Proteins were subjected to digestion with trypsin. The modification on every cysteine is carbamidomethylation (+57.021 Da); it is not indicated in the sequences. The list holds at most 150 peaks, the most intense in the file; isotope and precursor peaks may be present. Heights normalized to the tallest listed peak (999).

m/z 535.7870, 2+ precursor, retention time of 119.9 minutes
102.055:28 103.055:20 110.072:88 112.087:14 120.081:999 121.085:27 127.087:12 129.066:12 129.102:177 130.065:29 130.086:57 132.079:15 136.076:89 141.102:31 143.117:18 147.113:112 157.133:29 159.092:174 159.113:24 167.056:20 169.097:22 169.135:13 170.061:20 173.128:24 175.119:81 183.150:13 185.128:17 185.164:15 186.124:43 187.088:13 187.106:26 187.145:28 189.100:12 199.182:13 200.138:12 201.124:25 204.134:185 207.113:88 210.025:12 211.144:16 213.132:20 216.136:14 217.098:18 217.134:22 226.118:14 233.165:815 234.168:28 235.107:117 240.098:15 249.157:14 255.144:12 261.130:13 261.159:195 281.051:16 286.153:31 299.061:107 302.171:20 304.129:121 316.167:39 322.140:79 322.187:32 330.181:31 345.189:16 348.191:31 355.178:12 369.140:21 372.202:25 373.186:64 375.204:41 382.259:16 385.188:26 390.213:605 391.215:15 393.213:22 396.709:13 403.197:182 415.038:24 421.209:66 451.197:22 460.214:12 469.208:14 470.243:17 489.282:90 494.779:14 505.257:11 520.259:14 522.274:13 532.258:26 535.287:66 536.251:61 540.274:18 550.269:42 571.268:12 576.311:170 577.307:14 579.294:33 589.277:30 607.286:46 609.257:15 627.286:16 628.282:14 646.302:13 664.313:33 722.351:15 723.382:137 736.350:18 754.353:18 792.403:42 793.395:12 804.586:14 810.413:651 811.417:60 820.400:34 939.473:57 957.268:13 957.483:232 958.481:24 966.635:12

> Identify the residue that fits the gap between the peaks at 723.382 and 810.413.
Delta = 87.031; match: serine (S) (residue mass 87.032).

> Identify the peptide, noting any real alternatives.
1. IFSFSVWGK | 99%

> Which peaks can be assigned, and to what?
120.081 [imm. F] | 121.085 [imm. F+i] | 129.102 [y1-18] | 130.086 [y1-17] | 147.113 [y1] | 159.092 [imm. W] | 186.124 [y2-18] | 187.106 [y2-17] | 204.134 [y2] | 207.113 [FS-28 internal] | 217.098 [FS-18 internal] | 233.165 [a2] | 234.168 [a2+i] | 235.107 [FS internal] | 261.159 [b2] | 286.153 [VW internal] | 304.129 [SFS-18 internal] | 322.140 [SFS internal] | 330.181 [b3-18] | 348.191 [b3] | 372.202 [y3-18] | 373.186 [y3-17] | 390.213 [y3] | 391.215 [y3+i] | 396.709 [y7-18(2+)] | 421.209 [SFSV internal] | 469.208 [FSFS internal] | 470.243 [y8-18(2+)] | 489.282 [y4] | 576.311 [y5] | 723.382 [y6] | 792.403 [y7-18] | 810.413 [y7] | 811.417 [y7+i] | 939.473 [y8-18] | 957.483 [y8] | 958.481 [y8+i]

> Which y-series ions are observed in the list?
y1, y2, y3, y4, y5, y6, y7 and y8.